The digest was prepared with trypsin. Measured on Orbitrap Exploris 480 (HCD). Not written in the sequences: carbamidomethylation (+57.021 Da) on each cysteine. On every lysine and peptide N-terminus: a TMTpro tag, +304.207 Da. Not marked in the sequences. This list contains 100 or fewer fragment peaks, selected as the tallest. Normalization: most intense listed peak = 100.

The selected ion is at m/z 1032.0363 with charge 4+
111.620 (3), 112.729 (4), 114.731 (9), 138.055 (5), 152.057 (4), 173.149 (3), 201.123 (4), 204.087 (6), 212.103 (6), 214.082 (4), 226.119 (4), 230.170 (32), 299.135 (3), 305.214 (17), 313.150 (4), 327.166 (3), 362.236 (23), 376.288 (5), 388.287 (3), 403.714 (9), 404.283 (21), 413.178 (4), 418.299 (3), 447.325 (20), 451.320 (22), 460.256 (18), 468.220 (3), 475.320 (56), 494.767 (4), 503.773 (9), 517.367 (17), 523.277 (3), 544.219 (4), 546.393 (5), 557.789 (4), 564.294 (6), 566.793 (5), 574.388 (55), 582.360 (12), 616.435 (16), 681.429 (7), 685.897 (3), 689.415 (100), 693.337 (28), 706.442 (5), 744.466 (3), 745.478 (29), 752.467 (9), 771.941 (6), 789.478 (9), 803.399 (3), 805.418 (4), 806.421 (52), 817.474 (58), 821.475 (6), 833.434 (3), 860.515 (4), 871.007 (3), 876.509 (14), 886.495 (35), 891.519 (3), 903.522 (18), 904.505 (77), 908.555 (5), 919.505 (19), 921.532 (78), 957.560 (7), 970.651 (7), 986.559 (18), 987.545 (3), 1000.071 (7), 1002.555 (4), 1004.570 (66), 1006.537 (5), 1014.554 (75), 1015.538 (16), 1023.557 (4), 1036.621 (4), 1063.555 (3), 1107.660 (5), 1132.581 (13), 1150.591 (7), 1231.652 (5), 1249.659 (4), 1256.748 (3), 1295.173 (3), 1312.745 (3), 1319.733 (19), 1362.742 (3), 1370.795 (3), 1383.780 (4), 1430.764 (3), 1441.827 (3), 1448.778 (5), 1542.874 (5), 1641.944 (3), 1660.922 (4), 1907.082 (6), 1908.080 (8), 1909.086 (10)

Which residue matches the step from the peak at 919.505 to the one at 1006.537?
The match is serine (S): gap 87.032, residue mass 87.032.

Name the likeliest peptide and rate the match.
GSDELLSGSVLSSPNSNMSSMVVTANGNDSKK, probability 99%

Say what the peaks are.
m/z 299.135: int SPN
m/z 305.214: cleaved tag
m/z 362.236: b1
m/z 413.178: int PNSN
m/z 451.320: y1
m/z 544.219: int PNSNM
m/z 564.294: b3
m/z 685.897: y7++
m/z 693.337: b4
m/z 771.941: y9++
m/z 806.421: b5
m/z 821.475: y10++
m/z 871.007: y11++
m/z 919.505: b6
m/z 970.651: y3
m/z 1006.537: b7
m/z 1014.554: y14-H2O++
m/z 1023.557: y14++
m/z 1063.555: b8
m/z 1132.581: b9-H2O
m/z 1150.591: b9
m/z 1231.652: b10-H2O
m/z 1249.659: b10
m/z 1256.748: y6
m/z 1295.173: y19++
m/z 1362.742: b11
m/z 1370.795: y7
m/z 1441.827: y8
m/z 1542.874: y9
m/z 1641.944: y10
Probably co-isolated: VLVEPDAGAGVAVMK/2 at m/z 1032.60, with b2 517.367, y2 582.360, b3 616.435, y3 681.429, b4 745.478, y4 752.467, y6 908.555, b6 957.560, y8 1036.621, b11 1312.745, y11 1319.733, b12 1383.780, y12 1448.778, y14 1660.922